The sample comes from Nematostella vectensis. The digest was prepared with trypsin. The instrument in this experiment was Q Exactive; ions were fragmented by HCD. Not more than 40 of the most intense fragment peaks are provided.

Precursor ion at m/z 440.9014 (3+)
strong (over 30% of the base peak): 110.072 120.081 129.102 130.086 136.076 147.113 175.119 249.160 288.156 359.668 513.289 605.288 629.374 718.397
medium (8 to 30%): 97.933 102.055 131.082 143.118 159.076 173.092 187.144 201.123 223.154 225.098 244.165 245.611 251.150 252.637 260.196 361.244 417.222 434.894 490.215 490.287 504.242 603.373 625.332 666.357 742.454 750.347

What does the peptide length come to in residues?
It contains 12 residues.

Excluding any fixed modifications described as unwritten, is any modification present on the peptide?
None.

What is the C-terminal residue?
K, lysine.

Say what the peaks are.
102.055 = immonium E | 110.072 = immonium H | 129.102 = y1-H2O+ | 130.086 = y1-NH3+ | 131.082 = a2+ | 147.113 = y1+ | 159.076 = b2+ | 225.098 = internal SH | 245.611 = b5++ | 260.196 = y2+ | 359.668 = b7++ | 361.244 = y3+ | 417.222 = y11+++ | 434.894 = parent-H2O+++ | 490.215 = b5+ | 490.287 = y4+ | 513.289 = y9++ | 603.373 = y5+ | 625.332 = y11++ | 718.397 = y6+

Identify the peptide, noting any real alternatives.
ASHHGIDLETIK [0.99]